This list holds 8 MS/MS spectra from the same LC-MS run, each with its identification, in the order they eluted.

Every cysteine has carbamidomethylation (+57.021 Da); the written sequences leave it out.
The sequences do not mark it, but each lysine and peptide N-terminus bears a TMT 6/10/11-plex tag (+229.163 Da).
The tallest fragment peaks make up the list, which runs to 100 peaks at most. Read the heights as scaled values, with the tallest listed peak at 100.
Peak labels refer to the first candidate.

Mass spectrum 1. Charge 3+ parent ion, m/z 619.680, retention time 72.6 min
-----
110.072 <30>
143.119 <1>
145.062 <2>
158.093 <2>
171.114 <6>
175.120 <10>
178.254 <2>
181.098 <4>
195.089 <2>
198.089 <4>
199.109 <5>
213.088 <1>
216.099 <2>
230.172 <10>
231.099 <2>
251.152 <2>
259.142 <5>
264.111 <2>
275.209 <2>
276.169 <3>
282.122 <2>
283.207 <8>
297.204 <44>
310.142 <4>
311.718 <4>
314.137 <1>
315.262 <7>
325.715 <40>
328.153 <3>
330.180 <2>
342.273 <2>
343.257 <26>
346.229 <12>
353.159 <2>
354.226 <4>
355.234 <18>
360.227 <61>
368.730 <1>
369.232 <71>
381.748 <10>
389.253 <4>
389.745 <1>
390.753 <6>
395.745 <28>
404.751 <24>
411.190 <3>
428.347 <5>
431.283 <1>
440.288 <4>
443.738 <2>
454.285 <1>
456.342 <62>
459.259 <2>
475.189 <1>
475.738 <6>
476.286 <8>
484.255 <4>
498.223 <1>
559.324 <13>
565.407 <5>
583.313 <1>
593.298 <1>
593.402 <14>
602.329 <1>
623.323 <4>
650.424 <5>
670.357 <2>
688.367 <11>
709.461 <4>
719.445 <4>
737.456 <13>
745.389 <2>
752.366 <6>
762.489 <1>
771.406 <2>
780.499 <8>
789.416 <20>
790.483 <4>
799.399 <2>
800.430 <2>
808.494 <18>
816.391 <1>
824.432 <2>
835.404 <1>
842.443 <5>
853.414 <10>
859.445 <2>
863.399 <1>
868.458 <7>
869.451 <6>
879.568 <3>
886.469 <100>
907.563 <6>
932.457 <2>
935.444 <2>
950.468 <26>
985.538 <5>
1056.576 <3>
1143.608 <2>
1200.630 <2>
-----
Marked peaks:
110.07,immonium H
143.12,internal AV-CO
145.06,internal GS
158.09,y1-NH3
171.11,internal AV
175.12,y1
181.10,internal PT-H2O
195.09,internal HG
198.09,internal GSA-H2O
199.11,internal PT
213.09,internal TE-H2O
216.10,internal GSA
230.17,intact tag
231.10,internal TE
251.15,internal IH
259.14,y2-NH3
264.11,internal HGS-H2O
276.17,y2
282.12,internal HGS
297.20,b3 2+
310.14,internal PTE-H2O
315.26,a1
325.72,b4 2+
328.15,internal PTE
343.26,b1
353.16,internal HGSA
360.23,b5-H2O 2+
369.23,b5 2+
389.25,y3
395.75,b6-H2O 2+
404.75,b6 2+
428.35,a2
443.74,y8-CH4SO 2+
454.29,b7 2+
456.34,b2
459.26,y4-NH3
475.19,internal PTEM[+15.9949]
475.74,y8 2+
476.29,y4
559.32,y5-CH4SO
565.41,a3
593.40,b3
623.32,y5
650.42,b4
688.37,y6-CH4SO
709.46,a5
719.45,b5-H2O
737.46,b5
752.37,y6
780.50,a6
789.42,y7-CH4SO
790.48,b6-H2O
808.49,b6
835.40,y7-H2O
853.41,y7
879.57,a7
886.47,y8-CH4SO
907.56,b7
932.46,y8-H2O
950.47,y8
985.54,y9-CH4SO
1056.58,y10-CH4SO
1143.61,y11-CH4SO
1200.63,y12-CH4SO
Possible identities:
1) IIHGSAVPTEM[+15.9949]SLTR, firm, 99%

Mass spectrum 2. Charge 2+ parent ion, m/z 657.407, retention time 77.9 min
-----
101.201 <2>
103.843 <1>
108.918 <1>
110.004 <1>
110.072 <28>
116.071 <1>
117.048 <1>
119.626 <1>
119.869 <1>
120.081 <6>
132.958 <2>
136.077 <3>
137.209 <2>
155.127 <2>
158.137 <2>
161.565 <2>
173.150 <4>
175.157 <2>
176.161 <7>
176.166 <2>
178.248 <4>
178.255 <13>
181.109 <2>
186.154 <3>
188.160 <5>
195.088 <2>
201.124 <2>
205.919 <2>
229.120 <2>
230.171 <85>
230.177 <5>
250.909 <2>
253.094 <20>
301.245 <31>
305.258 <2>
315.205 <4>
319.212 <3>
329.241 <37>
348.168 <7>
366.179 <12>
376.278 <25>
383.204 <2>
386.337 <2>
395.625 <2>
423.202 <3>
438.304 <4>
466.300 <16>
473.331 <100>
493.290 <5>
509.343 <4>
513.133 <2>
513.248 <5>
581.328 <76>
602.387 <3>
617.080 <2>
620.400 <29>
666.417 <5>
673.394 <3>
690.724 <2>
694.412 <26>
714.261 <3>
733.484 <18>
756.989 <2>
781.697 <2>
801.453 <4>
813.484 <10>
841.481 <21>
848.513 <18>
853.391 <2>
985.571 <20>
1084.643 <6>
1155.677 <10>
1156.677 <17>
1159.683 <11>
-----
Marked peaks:
110.07,immonium H
120.08,immonium F
201.12,internal DI-CO
229.12,internal DI
230.17,intact tag
253.09,internal HD
301.25,a1
329.24,b1
366.18,internal HDI
376.28,y1
438.30,a2
466.30,b2
473.33,y2
493.29,y6 2+
513.25,internal HDIF
581.33,b3
602.39,y3-H2O
620.40,y3
666.42,a4
694.41,b4
733.48,y4
813.48,a5
841.48,b5
848.51,y5
985.57,y6
Possible identities:
1) VHDIFPK, firm, 99%

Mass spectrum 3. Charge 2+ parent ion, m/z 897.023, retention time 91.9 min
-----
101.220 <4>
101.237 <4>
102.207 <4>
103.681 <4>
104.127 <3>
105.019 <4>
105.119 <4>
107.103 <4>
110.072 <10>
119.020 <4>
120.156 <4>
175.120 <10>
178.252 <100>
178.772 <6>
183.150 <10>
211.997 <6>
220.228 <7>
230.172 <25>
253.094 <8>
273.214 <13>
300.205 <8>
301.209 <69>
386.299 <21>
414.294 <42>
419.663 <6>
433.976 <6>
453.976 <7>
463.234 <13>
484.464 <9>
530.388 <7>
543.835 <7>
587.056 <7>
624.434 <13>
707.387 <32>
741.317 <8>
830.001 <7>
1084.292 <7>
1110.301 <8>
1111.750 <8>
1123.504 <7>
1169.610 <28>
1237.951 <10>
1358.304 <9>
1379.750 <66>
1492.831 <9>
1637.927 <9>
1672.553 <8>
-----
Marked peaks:
110.07,immonium H
175.12,y1
230.17,intact tag
253.09,internal HD
273.21,a1
301.21,b1
386.30,a2
414.29,b2
463.23,internal PLHD
543.84,b8 2+
624.43,b4
707.39,y5
1169.61,y9
1379.75,y11
1492.83,y12
Possible identities:
1) AIPLPLHDYQLQR, good, 90%

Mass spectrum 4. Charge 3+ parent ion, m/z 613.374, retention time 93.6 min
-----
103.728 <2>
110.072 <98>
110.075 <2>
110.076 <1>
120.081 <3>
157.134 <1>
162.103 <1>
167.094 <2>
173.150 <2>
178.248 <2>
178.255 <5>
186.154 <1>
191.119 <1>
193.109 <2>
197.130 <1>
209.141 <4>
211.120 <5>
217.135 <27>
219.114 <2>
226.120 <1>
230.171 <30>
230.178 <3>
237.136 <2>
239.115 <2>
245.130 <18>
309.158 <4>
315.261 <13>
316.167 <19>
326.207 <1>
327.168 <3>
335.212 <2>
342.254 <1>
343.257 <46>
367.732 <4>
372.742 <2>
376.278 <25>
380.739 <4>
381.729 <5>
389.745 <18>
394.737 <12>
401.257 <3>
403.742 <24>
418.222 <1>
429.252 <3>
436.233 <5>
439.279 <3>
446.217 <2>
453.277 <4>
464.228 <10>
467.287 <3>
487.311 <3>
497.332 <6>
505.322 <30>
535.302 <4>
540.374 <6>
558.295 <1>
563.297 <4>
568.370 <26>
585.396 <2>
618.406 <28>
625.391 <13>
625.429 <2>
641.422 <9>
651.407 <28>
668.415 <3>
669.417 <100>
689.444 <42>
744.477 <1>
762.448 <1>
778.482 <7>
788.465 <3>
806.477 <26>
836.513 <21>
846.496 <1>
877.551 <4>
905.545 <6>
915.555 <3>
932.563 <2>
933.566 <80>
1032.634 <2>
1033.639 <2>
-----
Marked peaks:
110.07,immonium H
120.08,immonium F
191.12,internal FA-CO
197.13,internal VP
209.14,internal HV-CO
211.12,internal TH-CO
217.14,internal PF-CO
219.11,internal FA
226.12,internal PGA
230.17,intact tag
237.14,internal HV
239.12,internal TH
245.13,internal PF
315.26,a1
316.17,internal PFA
327.17,internal PGAT
343.26,b1
376.28,y1
394.74,b6-H2O 2+
403.74,b6 2+
429.25,internal PFAL
453.28,b7 2+
464.23,internal PGATH
467.29,y6 2+
487.31,y2-H2O
497.33,b3
505.32,y2
540.37,a4
558.30,internal PFALE
563.30,internal PGATHV
568.37,b4
618.41,y3
641.42,a5
651.41,b5-H2O
669.42,b5
689.44,y4
778.48,a6
788.47,b6-H2O
806.48,b6
836.51,y5
877.55,a7
905.55,b7
915.56,y6-H2O
933.57,y6
1032.63,y7
1033.64,y7 isotope
Possible identities:
1) IPGATHVPFALEK, firm, 99%

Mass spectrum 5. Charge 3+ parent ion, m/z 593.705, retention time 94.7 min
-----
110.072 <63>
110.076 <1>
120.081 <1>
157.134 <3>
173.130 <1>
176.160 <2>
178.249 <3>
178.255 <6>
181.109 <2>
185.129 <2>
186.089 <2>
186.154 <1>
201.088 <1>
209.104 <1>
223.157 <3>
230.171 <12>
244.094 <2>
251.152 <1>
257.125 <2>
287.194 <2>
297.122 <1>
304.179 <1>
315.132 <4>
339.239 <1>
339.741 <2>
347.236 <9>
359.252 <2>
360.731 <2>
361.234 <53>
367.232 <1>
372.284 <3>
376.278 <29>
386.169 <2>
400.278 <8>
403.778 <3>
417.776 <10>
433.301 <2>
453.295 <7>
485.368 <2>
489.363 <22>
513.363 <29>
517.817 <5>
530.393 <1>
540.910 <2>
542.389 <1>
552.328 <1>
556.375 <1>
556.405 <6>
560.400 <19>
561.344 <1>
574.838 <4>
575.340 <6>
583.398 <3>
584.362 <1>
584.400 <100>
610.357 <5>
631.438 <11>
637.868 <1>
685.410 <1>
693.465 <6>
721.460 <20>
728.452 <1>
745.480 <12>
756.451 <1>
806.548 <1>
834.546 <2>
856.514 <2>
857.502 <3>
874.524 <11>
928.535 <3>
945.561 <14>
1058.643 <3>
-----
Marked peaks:
110.07,immonium H
157.13,internal LA-CO
181.11,internal AH-CO
185.13,internal LA
186.09,internal NA
201.09,internal AE
209.10,internal AH
223.16,internal HI-CO
230.17,intact tag
244.09,internal EN
251.15,internal HI
257.13,internal NAA
287.19,b1
297.12,internal AEN-H2O
315.13,internal AEN
359.25,y1-NH3
361.23,b5 2+
372.28,a2
376.28,y1
386.17,internal AENA
400.28,b2
417.78,b6 2+
453.30,b7 2+
485.37,a3
489.36,y2
513.36,b3
517.82,b8 2+
542.39,y3-H2O
556.41,a4
560.40,y3
574.84,b9 2+
575.34,b9 2+ isotope
584.40,b4
610.36,b10 2+
631.44,y4
693.47,a5
721.46,b5
728.45,y5-NH3
745.48,y5
806.55,a6
834.55,b6
856.51,y6-H2O
857.50,y6-NH3
874.52,y6
928.54,y7-NH3
945.56,y7
1058.64,y8
Possible identities:
1) GILAHIAENAAIK, firm, 99%

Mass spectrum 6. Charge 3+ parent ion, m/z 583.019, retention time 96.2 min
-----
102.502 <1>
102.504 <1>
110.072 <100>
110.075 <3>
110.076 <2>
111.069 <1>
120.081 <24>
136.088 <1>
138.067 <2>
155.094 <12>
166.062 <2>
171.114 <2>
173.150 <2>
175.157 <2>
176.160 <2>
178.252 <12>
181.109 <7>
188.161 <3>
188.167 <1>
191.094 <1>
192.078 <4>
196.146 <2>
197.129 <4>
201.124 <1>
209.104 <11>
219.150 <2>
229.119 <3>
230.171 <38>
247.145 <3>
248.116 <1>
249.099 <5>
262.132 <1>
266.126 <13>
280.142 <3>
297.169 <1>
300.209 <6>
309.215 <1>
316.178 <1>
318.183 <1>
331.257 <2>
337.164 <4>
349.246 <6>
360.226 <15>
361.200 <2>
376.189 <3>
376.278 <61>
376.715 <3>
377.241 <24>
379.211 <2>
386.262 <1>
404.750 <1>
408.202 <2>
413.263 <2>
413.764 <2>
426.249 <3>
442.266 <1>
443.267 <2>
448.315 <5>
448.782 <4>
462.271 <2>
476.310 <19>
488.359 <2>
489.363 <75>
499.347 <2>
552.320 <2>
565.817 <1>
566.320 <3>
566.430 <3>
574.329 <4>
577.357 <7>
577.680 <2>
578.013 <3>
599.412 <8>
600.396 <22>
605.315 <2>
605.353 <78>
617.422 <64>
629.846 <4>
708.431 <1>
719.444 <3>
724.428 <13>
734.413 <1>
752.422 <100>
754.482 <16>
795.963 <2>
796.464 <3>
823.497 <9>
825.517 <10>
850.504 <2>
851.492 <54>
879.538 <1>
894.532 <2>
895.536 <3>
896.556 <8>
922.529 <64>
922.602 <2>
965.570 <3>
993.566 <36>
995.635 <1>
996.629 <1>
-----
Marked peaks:
110.07,immonium H
120.08,immonium F
171.11,internal VA
181.11,internal AH-CO
201.12,internal VE-CO
209.10,internal AH
219.15,internal FV-CO
229.12,internal VE
230.17,intact tag
247.15,internal FV
266.13,internal HQ
280.14,internal AAH
309.22,y3 2+
318.18,internal FVA
337.16,internal AHQ
349.25,a1
376.19,internal VEF
376.28,y1
377.24,b1
379.21,internal HQL
404.75,y5-NH3 2+
408.20,internal AAHQ
413.26,y5 2+
448.32,a2
448.78,y6 2+
476.31,b2
489.36,y2
565.82,b8 2+
577.36,a3
599.41,y3-H2O
600.40,y3-NH3
605.35,b3
617.42,y3
629.85,b9 2+
724.43,a4
734.41,b4-H2O
752.42,b4
754.48,y4
823.50,a5
825.52,y5
851.49,b5
879.54,y6-NH3
894.53,a6
896.56,y6
922.53,b6
965.57,a7
993.57,b7
995.64,y7
Possible identities:
1) FVEFVAAHQLK, firm, 99%

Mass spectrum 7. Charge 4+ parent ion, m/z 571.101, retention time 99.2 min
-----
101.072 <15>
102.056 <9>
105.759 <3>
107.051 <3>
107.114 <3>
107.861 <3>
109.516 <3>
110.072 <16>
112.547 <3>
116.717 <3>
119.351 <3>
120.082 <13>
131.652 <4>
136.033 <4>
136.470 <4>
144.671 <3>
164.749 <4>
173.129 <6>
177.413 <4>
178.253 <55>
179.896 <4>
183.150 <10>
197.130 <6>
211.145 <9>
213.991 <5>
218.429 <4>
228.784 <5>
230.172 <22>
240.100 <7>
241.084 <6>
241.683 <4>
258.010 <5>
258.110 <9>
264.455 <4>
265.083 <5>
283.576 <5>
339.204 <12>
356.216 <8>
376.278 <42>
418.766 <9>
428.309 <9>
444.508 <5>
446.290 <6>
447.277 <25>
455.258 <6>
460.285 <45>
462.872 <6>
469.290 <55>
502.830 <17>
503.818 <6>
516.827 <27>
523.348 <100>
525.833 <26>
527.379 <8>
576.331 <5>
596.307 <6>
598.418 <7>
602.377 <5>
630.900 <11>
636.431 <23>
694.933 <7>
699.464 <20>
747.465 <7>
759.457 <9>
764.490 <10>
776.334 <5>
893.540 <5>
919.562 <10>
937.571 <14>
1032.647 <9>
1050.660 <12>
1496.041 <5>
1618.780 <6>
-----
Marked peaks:
101.07,immonium Q
102.06,immonium E
110.07,immonium H
120.08,immonium F
183.15,internal IP-CO
211.15,internal IP
230.17,intact tag
240.10,internal QE-H2O
258.11,internal QE
339.20,internal PLQ
376.28,y1
418.77,b6 2+
428.31,b2
460.29,b7-H2O 2+
469.29,b7 2+
516.83,b8-H2O 2+
523.35,y2
525.83,b8 2+
527.38,b3
596.31,internal PLQEQ
598.42,b4
630.90,b10 2+
636.43,y3
694.93,b11 2+
699.46,b5
747.47,y4-NH3
759.46,b12 2+
764.49,y4
893.54,y5
919.56,b7-H2O
937.57,b7
1032.65,b8-H2O
1050.66,b8
Possible identities:
1) VVVATHTIPLQEQIFK, firm, 99%

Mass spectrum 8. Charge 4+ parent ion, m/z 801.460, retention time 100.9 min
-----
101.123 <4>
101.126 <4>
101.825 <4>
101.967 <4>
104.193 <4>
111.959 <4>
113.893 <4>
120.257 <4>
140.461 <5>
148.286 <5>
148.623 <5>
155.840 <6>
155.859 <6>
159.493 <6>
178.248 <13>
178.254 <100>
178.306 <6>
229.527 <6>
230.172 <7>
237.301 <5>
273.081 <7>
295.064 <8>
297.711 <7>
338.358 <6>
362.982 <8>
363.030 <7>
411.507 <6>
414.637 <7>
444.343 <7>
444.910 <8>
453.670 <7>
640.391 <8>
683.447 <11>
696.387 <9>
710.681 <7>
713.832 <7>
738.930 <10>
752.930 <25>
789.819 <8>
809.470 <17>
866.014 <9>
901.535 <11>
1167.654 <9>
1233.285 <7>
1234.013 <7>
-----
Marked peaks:
230.17,intact tag
683.45,y4
696.39,b9 2+
752.93,b10 2+
809.47,b11 2+
866.01,b12 2+
901.54,b13 2+
1167.65,y8
Possible identities:
1) EAEAYKGPSIIIAYAPCINHGLK, good, 90%

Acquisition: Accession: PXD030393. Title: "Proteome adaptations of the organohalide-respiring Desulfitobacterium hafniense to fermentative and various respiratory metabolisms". Source species: Desulfitobacterium hafniense DCB-2. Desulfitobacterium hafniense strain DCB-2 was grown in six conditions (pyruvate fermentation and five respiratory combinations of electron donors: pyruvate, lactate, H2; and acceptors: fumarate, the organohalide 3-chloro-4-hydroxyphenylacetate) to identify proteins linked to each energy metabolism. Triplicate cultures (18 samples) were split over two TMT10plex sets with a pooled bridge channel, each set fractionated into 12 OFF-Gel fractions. Conditions of this sample: strain: DCB-2; material: cells; extract: OFF-Gel peptide fraction; fraction: 09. Enzyme used for proteolysis: trypsin. MS/MS on Orbitrap Fusion Lumos, fragmentation by HCD.